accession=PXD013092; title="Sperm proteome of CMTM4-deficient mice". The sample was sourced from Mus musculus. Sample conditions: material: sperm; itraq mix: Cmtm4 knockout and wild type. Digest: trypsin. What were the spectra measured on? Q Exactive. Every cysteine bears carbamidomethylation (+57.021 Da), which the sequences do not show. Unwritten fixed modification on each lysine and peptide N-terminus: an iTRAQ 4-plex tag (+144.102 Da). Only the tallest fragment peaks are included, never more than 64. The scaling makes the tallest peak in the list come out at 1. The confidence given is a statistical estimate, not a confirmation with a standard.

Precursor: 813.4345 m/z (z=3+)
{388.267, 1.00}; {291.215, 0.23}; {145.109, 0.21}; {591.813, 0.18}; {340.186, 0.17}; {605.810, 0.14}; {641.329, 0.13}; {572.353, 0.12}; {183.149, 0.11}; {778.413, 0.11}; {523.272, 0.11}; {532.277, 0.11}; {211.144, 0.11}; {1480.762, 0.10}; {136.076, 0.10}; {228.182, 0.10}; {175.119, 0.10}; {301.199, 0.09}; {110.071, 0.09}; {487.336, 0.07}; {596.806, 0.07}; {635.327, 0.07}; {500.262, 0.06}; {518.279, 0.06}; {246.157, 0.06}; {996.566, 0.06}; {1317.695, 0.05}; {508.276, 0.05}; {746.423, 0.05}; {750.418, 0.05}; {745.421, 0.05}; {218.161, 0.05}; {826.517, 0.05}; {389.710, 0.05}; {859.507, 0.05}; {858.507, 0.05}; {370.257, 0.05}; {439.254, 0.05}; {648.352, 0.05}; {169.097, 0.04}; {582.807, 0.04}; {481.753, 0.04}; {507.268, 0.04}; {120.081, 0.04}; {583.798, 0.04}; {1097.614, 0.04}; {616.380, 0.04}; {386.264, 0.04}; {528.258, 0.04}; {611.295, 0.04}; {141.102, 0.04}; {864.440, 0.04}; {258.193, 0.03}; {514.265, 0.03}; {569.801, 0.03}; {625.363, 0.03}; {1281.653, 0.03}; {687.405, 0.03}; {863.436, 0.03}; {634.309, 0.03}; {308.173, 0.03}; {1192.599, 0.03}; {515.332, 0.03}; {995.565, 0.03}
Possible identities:
- SNCKPSTFAYPAPLEVPK | strong, 90%
Modified residues: only the fixed ones | Elemental formula: C103[13C]9H176N25[15N]3O30S | Monoisotopic mass: 2437.3041 Da | Bonds covered: 10 of 17 | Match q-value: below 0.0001 | Source protein: 26S proteasome non-ATPase regulatory subunit 1 (Psmd1, Q3TXS7) | Organism: Mus musculus
Interpreted peaks: y1 at 291.215 | y2 at 388.267 | y3 at 487.336 | y4 at 616.380 | y6 at 826.517 | b4 at 778.413 | b4(2+) at 389.710 | b6(2+) at 481.753 | b7(2+) at 532.277 | b8(2+) at 605.810 | b9 at 1281.653 | b9(2+) at 641.329 | y2-18 at 370.257 | b7-18(2+) at 523.272 | b8-18 at 1192.599 | b8-18(2+) at 596.806 | a4 at 750.418 | internal-PA-28 at 141.102 | internal-PA at 169.097 | internal-PL-28 at 183.149 | internal-PL at 211.144 | internal-PLE at 340.186 | internal-PLEV at 439.254 | internal-PAPLE at 508.276 | immonium F at 120.081 | immonium Y at 136.076 | intact tag at 145.109